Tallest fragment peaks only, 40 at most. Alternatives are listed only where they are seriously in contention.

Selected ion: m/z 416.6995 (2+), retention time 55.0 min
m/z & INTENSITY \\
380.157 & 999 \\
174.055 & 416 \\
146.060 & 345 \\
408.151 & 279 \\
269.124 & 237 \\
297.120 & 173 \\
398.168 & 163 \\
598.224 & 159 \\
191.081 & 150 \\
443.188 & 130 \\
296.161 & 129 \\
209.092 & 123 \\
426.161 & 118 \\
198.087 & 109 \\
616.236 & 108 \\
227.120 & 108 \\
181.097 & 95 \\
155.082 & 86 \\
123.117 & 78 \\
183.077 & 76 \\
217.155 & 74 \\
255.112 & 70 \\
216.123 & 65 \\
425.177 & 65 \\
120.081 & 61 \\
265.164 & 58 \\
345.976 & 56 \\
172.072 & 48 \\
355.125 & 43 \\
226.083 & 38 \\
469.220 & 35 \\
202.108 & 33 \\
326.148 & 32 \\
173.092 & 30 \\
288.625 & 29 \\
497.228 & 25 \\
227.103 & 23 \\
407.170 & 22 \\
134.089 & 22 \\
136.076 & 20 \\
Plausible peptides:
1) GPNEAM[Oxidation]VV	highly likely, 95%
Modified residues: oxidation on M6; Theoretical neutral mass: 831.3797 Da; Error: +5.8 ppm; Bonds covered: 4 of 7; Organism: Homo sapiens; Measured neutral mass: 831.384 Da; Stretches of unproven order: G1-P2, A5-M6
Ions assigned: {"155.082": "b2", "217.155": "y2", "269.124": "b3", "380.157": "b4-18", "398.168": "b4", "598.224": "b6-18", "616.236": "b6"}

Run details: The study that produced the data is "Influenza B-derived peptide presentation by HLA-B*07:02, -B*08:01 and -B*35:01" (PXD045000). Sample species: Homo sapiens. Protease digestion: not performed. Which instrument? Q Exactive.